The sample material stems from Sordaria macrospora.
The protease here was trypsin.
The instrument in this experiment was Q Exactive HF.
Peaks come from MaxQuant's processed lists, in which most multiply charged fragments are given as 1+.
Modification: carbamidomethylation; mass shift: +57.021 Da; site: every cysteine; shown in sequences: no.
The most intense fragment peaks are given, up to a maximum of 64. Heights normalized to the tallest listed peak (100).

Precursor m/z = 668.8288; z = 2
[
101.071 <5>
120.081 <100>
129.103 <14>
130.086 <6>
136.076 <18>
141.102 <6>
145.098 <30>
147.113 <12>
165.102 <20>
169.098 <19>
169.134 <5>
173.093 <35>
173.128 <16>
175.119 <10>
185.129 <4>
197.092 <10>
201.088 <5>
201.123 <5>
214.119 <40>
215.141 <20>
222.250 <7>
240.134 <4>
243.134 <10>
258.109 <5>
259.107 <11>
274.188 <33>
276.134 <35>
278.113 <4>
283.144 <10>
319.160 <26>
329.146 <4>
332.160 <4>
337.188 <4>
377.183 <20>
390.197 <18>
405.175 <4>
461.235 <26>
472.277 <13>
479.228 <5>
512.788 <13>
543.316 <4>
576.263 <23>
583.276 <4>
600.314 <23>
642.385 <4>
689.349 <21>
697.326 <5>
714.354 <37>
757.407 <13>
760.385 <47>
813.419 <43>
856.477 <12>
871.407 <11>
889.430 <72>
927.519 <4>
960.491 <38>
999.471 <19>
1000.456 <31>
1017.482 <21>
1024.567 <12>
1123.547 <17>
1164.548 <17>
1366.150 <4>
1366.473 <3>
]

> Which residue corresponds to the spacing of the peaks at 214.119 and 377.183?
Peak-to-peak difference 163.064; matches tyrosine (Y), residue mass 163.063.

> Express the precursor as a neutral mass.
Take the m/z, subtract 1.00728, multiply what remains by 2, and you get 1335.643 Da.

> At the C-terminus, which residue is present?
R, that is, arginine.

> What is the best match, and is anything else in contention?
- VNYFVNPNDVR (prob. 90%)

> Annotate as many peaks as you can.
m/z 120.081: immonium F
m/z 136.076: immonium Y
m/z 175.119: y(1)
m/z 197.092: b(2)-NH3
m/z 214.119: b(2)
m/z 274.188: y(2)
m/z 329.146: int NDV
m/z 377.183: b(3)
m/z 600.314: y(5)
m/z 697.326: y(6)-NH3
m/z 714.354: y(6)
m/z 813.419: y(7)
m/z 960.491: y(8)
m/z 1123.547: y(9)

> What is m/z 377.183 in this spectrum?
For m/z 377.183, the assignment is b(3): the first 3 residues (VNY), charge 1+.

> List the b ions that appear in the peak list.
b2 and b3.

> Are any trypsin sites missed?
Missed sites: 0.